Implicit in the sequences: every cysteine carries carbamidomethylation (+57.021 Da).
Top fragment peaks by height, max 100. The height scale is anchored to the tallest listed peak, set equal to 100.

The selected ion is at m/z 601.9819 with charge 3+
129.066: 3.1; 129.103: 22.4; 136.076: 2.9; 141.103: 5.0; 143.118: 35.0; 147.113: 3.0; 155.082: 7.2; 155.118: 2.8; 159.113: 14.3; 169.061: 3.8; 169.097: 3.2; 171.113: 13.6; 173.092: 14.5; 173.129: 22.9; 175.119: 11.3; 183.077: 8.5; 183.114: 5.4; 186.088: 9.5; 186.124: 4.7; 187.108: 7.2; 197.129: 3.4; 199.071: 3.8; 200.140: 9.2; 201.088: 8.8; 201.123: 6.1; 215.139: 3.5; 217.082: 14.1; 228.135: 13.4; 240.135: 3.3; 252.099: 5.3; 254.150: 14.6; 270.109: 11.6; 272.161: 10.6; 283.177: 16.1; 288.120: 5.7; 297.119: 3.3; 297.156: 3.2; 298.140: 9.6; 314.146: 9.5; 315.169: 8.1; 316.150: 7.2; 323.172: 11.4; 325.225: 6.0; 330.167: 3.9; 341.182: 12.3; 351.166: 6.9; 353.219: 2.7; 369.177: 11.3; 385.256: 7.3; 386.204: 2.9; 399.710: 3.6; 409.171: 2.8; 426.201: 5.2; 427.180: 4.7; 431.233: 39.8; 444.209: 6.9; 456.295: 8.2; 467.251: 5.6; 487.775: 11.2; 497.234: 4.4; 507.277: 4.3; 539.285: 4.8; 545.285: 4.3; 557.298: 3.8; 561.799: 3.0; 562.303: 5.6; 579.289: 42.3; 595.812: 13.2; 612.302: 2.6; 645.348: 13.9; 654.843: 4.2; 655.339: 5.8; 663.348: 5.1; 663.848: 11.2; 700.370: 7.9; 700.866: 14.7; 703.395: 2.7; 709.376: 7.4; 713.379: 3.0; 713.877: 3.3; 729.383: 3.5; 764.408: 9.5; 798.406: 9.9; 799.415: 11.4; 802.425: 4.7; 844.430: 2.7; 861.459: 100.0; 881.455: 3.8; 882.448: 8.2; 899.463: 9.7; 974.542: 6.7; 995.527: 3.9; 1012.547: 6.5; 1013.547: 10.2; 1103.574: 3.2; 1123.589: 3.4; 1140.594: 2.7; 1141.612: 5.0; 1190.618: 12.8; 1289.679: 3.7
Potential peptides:
* EASVQVSEIPGKPGSYR | 99%
Formula: C78H126N22O27
Error: +4.2 ppm
Backbone bonds with an ion: 10 of 16
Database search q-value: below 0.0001
Peak labels: 175.119: y1+; 579.289: y5+; 764.408: y7+; 861.459: y8+; 431.233: y8++; 974.542: y9+; 487.775: y9++; 1190.618: y11+; 595.812: y11++; 1289.679: y12+; 645.348: y12++; 709.376: y13++; 802.425: y15++; 201.088: b2+; 288.120: b3+; 844.430: y8-NH3+; 700.370: y13-H2O++; 700.866: y13-NH3++; 183.077: b2-H2O+; 270.109: b3-H2O+; 369.177: b4-H2O+; 497.234: b5-H2O+; 173.092: a2+; 155.082: int PG; 159.113: int SV-CO; 169.097: int SV-H2O; 186.124: int GK; 187.108: int SV; 199.071: int SE-H2O; 200.140: int VQ-CO; 217.082: int SE; 228.135: int VQ; 283.177: int PGK; 297.156: int SVQ-H2O; 298.140: int VSE-H2O; 315.169: int SVQ; 316.150: int VSE; 330.167: int SEI; 386.204: int ASVQ; 444.209: int QVSE; 136.076: imm(Y)

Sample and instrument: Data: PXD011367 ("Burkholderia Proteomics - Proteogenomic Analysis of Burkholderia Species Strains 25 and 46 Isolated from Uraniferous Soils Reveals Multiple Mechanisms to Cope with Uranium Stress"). Taxon: Burkholderia sp. H5.7(2011). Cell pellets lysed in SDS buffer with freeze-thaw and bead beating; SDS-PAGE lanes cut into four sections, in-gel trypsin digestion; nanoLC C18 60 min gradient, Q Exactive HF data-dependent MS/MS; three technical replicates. Sample details: strain: SRS-46; genome: SAMN08567954; material: cells; treatment: untreated (no uranium); dose: 0 µM uranium; time: 1 day; medium: 4 M medium with 0.04% yeast extract. Protein digestion was performed with trypsin.